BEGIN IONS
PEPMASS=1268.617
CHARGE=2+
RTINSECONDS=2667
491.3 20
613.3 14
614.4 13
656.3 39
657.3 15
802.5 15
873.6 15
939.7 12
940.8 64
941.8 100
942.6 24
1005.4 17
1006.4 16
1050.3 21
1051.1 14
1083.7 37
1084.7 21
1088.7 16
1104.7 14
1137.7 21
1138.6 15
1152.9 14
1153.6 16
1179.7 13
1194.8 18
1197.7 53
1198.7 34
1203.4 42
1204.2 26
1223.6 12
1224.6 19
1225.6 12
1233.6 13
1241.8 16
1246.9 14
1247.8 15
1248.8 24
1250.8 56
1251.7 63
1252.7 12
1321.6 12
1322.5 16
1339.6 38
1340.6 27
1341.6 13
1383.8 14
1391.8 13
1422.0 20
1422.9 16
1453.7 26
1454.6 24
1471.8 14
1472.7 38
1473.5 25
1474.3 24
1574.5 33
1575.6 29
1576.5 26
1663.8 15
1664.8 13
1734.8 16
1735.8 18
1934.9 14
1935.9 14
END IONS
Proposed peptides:
  TSSGSSPSSSSSNSVNPIASLGALQTL, low
Observed mass: 2535.219 Da
Peak assignments: 802.5 y8 | 873.6 y9 | 1083.7 y11 | 1084.7 y11 iso1 | 1153.6 b13 | 1179.7 y12-H2O | 1197.7 y12 | 1198.7 y12 iso1 | 1223.6 b14-NH3 | 1321.6 b15-H2O | 1322.5 b15-NH3 | 1339.6 b15 | 1340.6 b15 iso1 | 1383.8 y14 | 1453.7 b16 | 1454.6 b16 iso1 | 1663.8 b18 | 1664.8 b18 iso1 | 1734.8 b19 | 1735.8 b19 iso1 | 1934.9 b21 | 1935.9 b21 iso1

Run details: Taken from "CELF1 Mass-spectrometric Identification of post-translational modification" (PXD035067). This one is from Homo sapiens. GFP-trap immunoprecipitation of GFP-CELF1, SDS-PAGE gel excision (50-120 kDa), trypsin or chymotrypsin digestion; nano-LC C18 45 min gradient, Orbitrap Fusion Lumos DDA top 30, CID ion trap MS/MS; Mascot search with phospho and GlyGly modifications. Sample details: strain: MCF-10A; material: cells, GFP-CELF1 immunoprecipitate gel band; genotype: overexpression of GFP-tagged wild-type CELF1; extract: chymotrypsin digest. The digestion used chymotrypsin. Note that the data were acquired on Orbitrap Fusion Lumos with CID fragmentation. Fragments were measured at unit resolution, so match them within 0.5 m/z.